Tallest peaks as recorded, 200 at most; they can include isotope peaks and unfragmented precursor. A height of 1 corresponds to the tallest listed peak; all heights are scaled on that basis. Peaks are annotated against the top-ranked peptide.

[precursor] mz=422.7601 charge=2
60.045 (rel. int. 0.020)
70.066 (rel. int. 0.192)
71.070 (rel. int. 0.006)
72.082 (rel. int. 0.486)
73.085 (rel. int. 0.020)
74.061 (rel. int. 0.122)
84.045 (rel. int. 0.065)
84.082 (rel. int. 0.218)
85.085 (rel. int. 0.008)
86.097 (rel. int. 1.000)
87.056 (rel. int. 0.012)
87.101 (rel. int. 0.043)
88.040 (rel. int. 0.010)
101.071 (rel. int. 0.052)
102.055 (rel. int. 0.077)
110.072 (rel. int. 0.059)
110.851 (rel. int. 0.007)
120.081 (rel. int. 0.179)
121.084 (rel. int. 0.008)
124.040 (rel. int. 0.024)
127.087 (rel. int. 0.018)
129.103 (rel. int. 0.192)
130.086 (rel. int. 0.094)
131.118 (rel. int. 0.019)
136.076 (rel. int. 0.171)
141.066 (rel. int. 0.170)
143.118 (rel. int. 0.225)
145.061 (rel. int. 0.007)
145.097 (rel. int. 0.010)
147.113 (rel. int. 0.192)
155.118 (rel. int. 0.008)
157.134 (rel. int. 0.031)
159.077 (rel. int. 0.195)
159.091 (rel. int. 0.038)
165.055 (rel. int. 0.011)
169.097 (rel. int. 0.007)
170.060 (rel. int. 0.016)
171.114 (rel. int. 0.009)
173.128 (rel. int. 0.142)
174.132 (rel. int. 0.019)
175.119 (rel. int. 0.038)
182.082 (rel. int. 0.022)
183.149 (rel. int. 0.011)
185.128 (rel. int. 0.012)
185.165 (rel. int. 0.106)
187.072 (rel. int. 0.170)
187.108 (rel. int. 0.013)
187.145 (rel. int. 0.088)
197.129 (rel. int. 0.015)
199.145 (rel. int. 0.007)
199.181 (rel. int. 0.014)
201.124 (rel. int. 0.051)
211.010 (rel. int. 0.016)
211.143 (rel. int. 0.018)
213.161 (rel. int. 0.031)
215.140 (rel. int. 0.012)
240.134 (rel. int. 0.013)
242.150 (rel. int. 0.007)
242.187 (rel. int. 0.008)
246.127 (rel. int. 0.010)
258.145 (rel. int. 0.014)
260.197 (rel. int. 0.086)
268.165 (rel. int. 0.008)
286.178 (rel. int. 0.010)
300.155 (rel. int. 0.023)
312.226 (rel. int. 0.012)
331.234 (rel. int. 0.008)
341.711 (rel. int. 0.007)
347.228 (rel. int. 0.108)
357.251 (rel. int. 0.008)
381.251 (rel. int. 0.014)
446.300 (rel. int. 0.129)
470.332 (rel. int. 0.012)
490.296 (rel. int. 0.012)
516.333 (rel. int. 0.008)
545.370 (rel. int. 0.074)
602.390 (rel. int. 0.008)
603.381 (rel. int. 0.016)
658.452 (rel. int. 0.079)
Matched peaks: y1+ at 147.113, y2+ at 260.197, y3+ at 347.228, y4+ at 446.300, y5+ at 545.370, y6+ at 658.452, b2+ at 187.072, b3+ at 300.155, y1-H2O+ at 129.103, y1-NH3+ at 130.086, y2-H2O+ at 242.187, y4-NH3++ at 215.140, a2+ at 159.077, internal-VS-H2O at 169.097, internal-SL-CO at 173.128, internal-LV-CO at 185.165, internal-VS at 187.108, internal-VV at 199.145, internal-SL at 201.124, internal-LV at 213.161, internal-VVS-H2O at 268.165, internal-VVS at 286.178, internal-LVV at 312.226, imm S at 60.045, imm V at 72.082, imm E-H2O at 84.045, imm K-NH3 at 84.082, imm L/I at 86.097, imm E at 102.055, imm V isotope at 73.085, imm K-NH3 isotope at 85.085, imm L/I isotope at 87.101, internal-SL-CO isotope at 174.132
What it could be:
- GELVVSLK 99%
Chemical formula: C38H69N9O12 | Intensity explained: 68% | Bonds covered: 6 of 7 | Protein: Synaptotagmin-like protein 4 (Sytl4, Q9R0Q1) | Location: 499-506 | Organism: Mus musculus | Order not fixed by the main ion series: G1-E2

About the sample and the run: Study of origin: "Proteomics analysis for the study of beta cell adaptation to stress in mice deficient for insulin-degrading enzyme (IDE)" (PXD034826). Species of origin: Mus musculus. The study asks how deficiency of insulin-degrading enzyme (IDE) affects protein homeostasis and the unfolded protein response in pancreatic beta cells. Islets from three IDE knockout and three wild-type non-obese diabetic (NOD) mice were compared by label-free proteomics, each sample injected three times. The sample: strain: NOD; material: pancreatic islets. Protein cleavage by trypsin. Measurements were performed with timsTOF as the instrument. Note that fragments of known charge are reported as if singly charged.